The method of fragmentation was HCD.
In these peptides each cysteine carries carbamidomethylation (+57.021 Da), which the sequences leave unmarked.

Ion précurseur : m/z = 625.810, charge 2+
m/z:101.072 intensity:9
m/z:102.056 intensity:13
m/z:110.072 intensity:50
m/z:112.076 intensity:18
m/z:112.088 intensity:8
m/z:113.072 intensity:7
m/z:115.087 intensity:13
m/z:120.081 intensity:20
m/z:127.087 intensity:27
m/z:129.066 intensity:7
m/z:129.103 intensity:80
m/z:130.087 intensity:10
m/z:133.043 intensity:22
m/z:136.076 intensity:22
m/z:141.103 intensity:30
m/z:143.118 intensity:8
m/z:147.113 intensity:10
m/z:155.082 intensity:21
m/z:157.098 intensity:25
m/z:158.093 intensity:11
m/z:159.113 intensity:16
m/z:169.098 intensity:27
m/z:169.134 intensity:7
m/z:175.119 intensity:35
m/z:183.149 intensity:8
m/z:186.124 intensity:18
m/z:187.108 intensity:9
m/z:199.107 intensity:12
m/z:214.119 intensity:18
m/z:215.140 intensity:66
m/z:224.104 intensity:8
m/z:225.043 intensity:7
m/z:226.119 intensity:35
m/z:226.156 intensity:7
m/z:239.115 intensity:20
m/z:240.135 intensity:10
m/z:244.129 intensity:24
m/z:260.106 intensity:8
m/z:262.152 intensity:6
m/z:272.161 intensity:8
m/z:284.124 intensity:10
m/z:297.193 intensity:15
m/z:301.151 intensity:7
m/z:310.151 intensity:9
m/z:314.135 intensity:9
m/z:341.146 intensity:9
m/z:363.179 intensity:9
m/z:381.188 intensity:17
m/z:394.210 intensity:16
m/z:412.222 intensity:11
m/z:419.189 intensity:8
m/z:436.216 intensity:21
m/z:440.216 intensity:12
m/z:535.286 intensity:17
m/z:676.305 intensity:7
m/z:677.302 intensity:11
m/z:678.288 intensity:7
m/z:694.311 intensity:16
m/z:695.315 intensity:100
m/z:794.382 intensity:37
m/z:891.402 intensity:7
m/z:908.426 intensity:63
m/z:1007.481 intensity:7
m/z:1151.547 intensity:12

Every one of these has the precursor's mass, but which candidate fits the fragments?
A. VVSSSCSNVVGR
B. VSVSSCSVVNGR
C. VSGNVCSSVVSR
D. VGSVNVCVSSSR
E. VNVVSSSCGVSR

D, which is VGSVNVCVSSSR. Totals of matched b and y ions: 2 for A, 3 for B, 7 for C, 10 for D and 4 for E.

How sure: secure
Annotation: immonium R-NH3 112.088 | a2 129.103 | immonium C(cam) 133.043 | b2 157.098 | y1-NH3 158.093 | internal SV-CO 159.113 | internal SV-H2O 169.098 | y1 175.119 | internal VN-CO 186.124 | internal SV 187.108 | internal VN 214.119 | b3-H2O 226.119 | b3 244.129 | internal VC 260.106 | y2 262.152 | internal SVN 301.151 | y4-NH3 419.189 | y4 436.216 | b5-NH3 440.216 | y5 535.286 | y6-H2O 677.302 | y6-NH3 678.288 | y6 695.315 | y7 794.382 | y8-NH3 891.402 | y8 908.426 | y11 1151.547